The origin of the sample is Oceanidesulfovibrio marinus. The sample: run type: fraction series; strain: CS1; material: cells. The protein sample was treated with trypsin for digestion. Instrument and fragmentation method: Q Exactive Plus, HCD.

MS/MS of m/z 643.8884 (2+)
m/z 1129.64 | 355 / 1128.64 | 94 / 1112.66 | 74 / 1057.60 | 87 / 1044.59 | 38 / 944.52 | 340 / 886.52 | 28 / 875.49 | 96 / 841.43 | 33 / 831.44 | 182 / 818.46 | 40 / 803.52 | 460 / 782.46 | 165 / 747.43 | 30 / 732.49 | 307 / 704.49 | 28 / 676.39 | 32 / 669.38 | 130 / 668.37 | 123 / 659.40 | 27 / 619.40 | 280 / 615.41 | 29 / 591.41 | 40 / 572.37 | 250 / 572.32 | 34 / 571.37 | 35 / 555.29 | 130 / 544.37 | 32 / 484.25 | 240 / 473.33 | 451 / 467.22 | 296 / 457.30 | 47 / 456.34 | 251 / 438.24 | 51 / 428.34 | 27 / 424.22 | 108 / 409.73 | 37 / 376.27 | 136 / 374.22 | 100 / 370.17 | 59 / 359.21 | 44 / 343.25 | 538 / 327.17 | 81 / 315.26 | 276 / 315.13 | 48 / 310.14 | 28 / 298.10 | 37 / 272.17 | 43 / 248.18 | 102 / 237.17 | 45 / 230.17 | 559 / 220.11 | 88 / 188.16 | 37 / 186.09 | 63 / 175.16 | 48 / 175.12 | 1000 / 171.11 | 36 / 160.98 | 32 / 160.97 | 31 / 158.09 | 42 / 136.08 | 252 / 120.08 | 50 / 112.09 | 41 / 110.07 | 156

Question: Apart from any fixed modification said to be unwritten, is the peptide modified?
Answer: Yes, as follows: a TMT 6/10/11-plex tag on the N-terminus.

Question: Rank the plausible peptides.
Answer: [TMT6plex]-ILYLAPPDR - 99%

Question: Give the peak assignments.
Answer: 175.12 is y1, 484.25 is y4, 555.29 is y5, 668.37 is y6, 831.44 is y7, 944.52 is y8, 343.25 is b1, 456.34 is b2, 619.40 is b3, 732.49 is b4, 803.52 is b5, 1112.66 is b8, 158.09 is y1-NH3, 370.17 is y3-NH3, 467.22 is y4-NH3, 315.26 is a1, 428.34 is a2, 591.41 is a3, 704.49 is a4, 310.14 is internal-PPD, 112.09 is imm. R-NH3, 136.08 is imm. Y, 230.17 is cleaved tag
Apparently also in the isolation window: [TMT6plex]-LNPDLYVGQEVPK[TMT6plex], 3+, precursor 644.04. Ions: 376.27 is y1, 457.30 is b2, 473.33 is y2, 669.38 is b4, 782.46 is b5, 886.52 is y6, 1044.59 is b7